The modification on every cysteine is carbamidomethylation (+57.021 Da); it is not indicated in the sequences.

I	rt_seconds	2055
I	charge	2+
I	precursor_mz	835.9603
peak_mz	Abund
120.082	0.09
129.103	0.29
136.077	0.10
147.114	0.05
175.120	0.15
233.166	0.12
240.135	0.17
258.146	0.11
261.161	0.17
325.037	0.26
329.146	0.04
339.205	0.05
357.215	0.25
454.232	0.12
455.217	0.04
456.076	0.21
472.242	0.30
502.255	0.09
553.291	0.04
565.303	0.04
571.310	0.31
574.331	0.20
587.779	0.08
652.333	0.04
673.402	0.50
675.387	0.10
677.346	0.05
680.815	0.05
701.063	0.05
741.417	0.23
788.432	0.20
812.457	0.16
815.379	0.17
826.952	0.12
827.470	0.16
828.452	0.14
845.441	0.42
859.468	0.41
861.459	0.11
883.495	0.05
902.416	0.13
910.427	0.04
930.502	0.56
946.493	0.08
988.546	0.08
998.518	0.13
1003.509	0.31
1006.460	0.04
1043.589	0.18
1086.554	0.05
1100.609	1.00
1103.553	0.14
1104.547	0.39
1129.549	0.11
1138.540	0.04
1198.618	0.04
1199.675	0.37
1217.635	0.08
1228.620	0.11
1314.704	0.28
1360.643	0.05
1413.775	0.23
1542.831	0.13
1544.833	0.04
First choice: KEVDVGLAADVGTLQR [0.99]
Modified residues: none
Formula: C71H123N21O25
Calculated mass: 1669.8999 Da
Cleavages seen: 12 of 15
Protein: Delta(3,5)-Delta(2,4)-dienoyl-CoA isomerase, mitochondrial (ECH1, Q13011)
Species: Homo sapiens
Residues the ladder does not order: G12-Q15
Peak labels: 175.120: y1 | 240.135: b2-H2O | 258.146: b2 | 339.205: b3-H2O | 357.215: b3 | 454.232: b4-H2O | 455.217: b4-NH3 | 472.242: b4 | 571.310: b5 | 574.331: y5 | 673.402: y6 | 741.417: b7 | 788.432: y7 | 812.457: b8 | 826.952: precursor-H2O(2+) | 859.468: y8 | 883.495: b9 | 930.502: y9 | 998.518: b10 | 1043.589: y10 | 1100.609: y11 | 1199.675: y12 | 1314.704: y13 | 1413.775: y14 | 1542.831: y15

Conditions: Species of origin: Homo sapiens. Dissociation method: HCD.